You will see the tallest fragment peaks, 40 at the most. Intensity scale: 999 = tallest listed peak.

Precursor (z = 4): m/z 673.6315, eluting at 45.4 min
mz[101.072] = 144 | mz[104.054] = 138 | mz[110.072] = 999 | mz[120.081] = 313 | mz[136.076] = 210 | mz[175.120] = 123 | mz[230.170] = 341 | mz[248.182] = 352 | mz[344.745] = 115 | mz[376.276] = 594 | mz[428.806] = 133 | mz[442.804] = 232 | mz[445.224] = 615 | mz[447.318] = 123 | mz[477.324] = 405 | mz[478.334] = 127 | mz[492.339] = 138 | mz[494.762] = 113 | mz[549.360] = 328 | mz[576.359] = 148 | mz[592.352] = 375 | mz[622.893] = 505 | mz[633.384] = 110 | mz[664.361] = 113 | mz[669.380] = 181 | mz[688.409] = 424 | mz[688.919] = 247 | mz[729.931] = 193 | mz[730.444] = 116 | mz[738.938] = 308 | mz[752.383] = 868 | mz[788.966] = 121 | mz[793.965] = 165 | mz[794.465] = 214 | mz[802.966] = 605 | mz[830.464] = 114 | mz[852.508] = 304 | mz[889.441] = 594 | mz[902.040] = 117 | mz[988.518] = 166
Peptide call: [+229.1629]-K[+229.1629]TPVVNFMTQVVHC[+57.0215]DTK[+229.1629] (confidence 99%)
Mods: a TMT 6/10/11-plex tag on the N-terminus, a TMT 6/10/11-plex tag on K1, carbamidomethylation on C14 and a TMT 6/10/11-plex tag on K17
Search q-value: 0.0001
Measured neutral mass: 2690.497 Da
Stretches of unproven order: K1-T2, P3-V4
Annotated peaks: 110.072 (immonium H); 752.383 (y4); 445.224 (y5^2+); 802.966 (b10^2+); 376.276 (y1); 889.441 (y5); 622.893 (b7^2+); 688.409 (b8^2+); 477.324 (y2); 592.352 (y3); 230.170 (whole tag); 549.360 (b6^2+); 120.081 (immonium F); 738.938 (b9^2+); 852.508 (b11^2+); 442.804 (b4^2+); 794.465 (b10-H2O^2+ M+1); 729.931 (b9-H2O^2+); 669.380 (precursor-NH3^4+); 988.518 (y6); 793.965 (b10-H2O^2+); 101.072 (immonium Q); 104.054 (immonium M); 492.339 (b5^2+); 902.040 (b12^2+); 344.745 (b2^2+); 494.762 (y6^2+)

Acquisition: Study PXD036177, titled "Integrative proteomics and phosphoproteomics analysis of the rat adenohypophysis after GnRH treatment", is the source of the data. The biological material was derived from Rattus norvegicus. The enzyme used for digestion was trypsin. Peptides were fragmented with HCD and the spectra were recorded on Q Exactive HF.